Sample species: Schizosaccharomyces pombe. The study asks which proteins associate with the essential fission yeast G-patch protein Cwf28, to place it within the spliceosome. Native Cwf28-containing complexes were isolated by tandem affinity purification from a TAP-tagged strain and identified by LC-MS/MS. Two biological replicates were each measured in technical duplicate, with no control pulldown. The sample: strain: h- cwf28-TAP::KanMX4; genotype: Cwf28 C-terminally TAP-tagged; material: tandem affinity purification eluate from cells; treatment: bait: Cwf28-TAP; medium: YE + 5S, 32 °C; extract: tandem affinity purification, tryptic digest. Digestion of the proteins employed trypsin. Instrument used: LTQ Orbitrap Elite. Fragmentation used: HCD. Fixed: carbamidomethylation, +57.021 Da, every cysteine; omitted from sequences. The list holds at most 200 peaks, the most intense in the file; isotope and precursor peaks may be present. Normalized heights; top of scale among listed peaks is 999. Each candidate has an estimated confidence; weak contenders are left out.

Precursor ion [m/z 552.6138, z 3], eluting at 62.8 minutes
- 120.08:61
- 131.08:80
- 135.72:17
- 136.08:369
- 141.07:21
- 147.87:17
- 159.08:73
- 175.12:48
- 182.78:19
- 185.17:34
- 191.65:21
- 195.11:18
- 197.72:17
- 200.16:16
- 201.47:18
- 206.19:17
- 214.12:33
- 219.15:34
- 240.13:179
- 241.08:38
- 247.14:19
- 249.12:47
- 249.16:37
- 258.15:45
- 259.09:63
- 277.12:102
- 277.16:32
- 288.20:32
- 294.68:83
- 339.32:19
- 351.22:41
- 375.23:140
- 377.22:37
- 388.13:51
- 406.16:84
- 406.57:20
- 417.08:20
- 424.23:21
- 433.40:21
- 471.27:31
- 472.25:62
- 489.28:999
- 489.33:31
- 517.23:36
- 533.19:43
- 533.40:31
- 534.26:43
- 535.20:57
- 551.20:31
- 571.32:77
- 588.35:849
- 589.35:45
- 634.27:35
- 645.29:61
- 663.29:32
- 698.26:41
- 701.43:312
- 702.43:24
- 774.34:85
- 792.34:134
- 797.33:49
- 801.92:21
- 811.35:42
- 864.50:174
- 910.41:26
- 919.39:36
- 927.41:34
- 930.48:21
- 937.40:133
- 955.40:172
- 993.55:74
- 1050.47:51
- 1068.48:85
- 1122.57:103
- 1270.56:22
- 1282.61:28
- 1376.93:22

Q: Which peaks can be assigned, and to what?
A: 489.28 -> y4, 588.35 -> y5, 136.08 -> imm Y, 701.43 -> y6, 240.13 -> b3-H2O, 864.50 -> y7, 955.40 -> b8, 375.23 -> y3, 792.34 -> b7, 937.40 -> b8-H2O, 1122.57 -> y9, 277.12 -> int(FE), 774.34 -> b7-H2O, 1068.48 -> b9, 406.16 -> int(FEE), 294.68 -> y5²⁺, 131.08 -> a2, 571.32 -> y5-NH3, 993.55 -> y8, 159.08 -> b2, 259.09 -> int(EE), 472.25 -> y4-NH3, 120.08 -> imm F, 645.29 -> b6-H2O, 535.20 -> int(FEEE), 1050.47 -> b9-H2O, 388.13 -> int(EEE), 175.12 -> y1, 249.12 -> int(FE-CO), 589.35 -> y5 13C, 258.15 -> b3, 534.26 -> b5, 351.22 -> y6²⁺, 241.08 -> int(EE-H2O), 249.16 -> int(YL-CO), 927.41 -> a8, 219.15 -> int(VF-CO), 288.20 -> y2, 663.29 -> b6, 277.16 -> int(YL), 551.20 -> int(EEEY), 471.27 -> y4-H2O, 702.43 -> y6 13C, 424.23 -> y7-NH3²⁺, 141.07 -> b2-H2O, 247.14 -> int(VF)

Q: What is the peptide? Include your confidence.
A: {"GTVFEEEYLVNSLR": "confident"}

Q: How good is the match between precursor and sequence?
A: Using the theoretical m/z of 552.6140, one obtains an error of -0.4 ppm.

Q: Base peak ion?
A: The peak at m/z 489.28 is assigned to y4, which represents the last 4 residues (NSLR), charge 1+.